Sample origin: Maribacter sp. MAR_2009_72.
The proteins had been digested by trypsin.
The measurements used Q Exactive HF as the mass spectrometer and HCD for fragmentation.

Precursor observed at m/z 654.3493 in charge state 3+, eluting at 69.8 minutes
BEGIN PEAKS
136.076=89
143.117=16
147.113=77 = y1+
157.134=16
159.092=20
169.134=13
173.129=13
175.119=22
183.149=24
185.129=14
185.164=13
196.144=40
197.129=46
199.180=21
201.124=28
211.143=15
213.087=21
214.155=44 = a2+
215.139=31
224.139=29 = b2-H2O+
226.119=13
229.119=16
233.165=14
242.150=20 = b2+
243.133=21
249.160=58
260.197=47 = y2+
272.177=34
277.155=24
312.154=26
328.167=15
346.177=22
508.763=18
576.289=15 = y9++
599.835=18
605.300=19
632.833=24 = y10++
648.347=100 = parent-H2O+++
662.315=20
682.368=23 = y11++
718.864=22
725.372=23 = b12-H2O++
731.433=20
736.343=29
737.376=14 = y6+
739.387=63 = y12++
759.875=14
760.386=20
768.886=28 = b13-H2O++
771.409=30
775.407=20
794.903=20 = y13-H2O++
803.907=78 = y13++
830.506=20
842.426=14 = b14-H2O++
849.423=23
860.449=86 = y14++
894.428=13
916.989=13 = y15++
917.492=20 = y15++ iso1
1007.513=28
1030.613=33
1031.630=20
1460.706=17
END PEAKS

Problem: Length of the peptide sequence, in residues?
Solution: 16 residues long.

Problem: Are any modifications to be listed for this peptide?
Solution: No reportable modification.

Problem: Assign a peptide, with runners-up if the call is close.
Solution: QLIENVIREEENSFLK (very high)